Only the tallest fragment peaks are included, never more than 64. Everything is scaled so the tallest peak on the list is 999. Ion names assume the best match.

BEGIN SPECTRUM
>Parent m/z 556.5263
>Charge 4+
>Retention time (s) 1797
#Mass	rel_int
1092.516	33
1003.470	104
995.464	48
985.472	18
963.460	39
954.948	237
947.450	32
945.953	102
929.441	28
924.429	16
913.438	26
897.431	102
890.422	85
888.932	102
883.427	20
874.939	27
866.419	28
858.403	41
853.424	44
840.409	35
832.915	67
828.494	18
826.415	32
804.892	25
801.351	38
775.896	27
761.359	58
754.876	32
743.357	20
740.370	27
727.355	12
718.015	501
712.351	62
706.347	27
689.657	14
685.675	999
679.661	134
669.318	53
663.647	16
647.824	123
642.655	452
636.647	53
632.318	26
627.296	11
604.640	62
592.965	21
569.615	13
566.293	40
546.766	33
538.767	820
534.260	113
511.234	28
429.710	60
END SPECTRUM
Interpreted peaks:
947.450,y8
566.293,y10(2+)
647.824,y11(2+)
754.876,y13(2+)
832.915,y14(2+)
604.640,y15(3+)
963.460,y16(2+)
642.655,y16(3+)
685.675,y17(3+)
718.015,y18(3+)
538.767,y18(4+)
929.441,b8
1092.516,b9
546.766,b9(2+)
888.932,b15(2+)
592.965,b15(3+)
954.948,y16-17(2+)
Proposed sequence: APENFRVDYAISREQANDK (confidence 0.99)
Chemical formula: C95H147N29O33 | Monoisotopic mass: 2222.0716 Da | Precursor mass error: +2.0 ppm | Cleavages seen: 10 of 18 | Residues the ladder does not order: V7-D8, A10-I11, S12-Q15, A16-K19

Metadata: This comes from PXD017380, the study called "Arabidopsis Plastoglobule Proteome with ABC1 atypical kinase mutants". Species of origin: Arabidopsis thaliana. Enzyme: trypsin. Analysis was carried out on Q Exactive.